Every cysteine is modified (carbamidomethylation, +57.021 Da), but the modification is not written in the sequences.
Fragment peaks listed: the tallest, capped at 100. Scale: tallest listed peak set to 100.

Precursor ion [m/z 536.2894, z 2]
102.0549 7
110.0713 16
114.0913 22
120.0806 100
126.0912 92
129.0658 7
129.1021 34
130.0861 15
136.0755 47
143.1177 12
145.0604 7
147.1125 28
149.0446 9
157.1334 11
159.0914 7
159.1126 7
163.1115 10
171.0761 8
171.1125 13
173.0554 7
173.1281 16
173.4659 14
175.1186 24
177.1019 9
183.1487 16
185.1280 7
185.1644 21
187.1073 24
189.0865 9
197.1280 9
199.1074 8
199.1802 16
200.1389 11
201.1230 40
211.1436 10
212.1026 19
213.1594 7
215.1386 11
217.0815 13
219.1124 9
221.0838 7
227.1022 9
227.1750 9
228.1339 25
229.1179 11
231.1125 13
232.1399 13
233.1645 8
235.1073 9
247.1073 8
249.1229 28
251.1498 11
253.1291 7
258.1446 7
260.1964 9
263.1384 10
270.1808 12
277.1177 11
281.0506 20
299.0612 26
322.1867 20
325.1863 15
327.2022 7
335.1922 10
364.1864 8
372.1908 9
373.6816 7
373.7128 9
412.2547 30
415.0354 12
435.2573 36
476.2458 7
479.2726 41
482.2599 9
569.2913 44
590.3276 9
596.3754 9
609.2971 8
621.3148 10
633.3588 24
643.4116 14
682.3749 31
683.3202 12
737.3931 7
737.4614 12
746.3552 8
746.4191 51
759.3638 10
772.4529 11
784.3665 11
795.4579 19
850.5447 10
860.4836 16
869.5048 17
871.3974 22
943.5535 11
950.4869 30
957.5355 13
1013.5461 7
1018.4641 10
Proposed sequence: EFLLSFSTK
ID confidence: 99%
PTMs: none | Monoisotopic mass: 1070.5648 Da | Mass error: -0.5 ppm | Order not shown by the fragments: E1-F2, S7-T8
Fragment ions:
- 102.0549: a1+
- 120.0806: immonium F
- 129.1021: y1-H2O+
- 130.0861: y1-NH3+
- 147.1125: y1+
- 249.1229: a2+
- 277.1177: b2+
- 335.1922: y3+
- 372.1908: b3-H2O+
- 482.2599: y4+
- 569.2913: y5+
- 682.3749: y6+
- 795.4579: y7+
Probably co-isolated: LGVLGFFSTGDQHAR/3 at m/z 535.61, with b2+ 171.1125, y1+ 175.1186, b3+ 270.1808, y6+ 683.3202, y7+ 784.3665, y8+ 871.3974, y9+ 1018.4641

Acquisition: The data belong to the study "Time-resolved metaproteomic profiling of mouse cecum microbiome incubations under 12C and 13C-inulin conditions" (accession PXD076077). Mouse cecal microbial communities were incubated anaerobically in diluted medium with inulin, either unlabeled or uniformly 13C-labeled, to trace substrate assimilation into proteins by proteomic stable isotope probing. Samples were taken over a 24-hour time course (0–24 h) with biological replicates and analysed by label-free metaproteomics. Enzyme used for proteolysis: trypsin. Peptides were fragmented with HCD and the spectra were recorded on Orbitrap Fusion.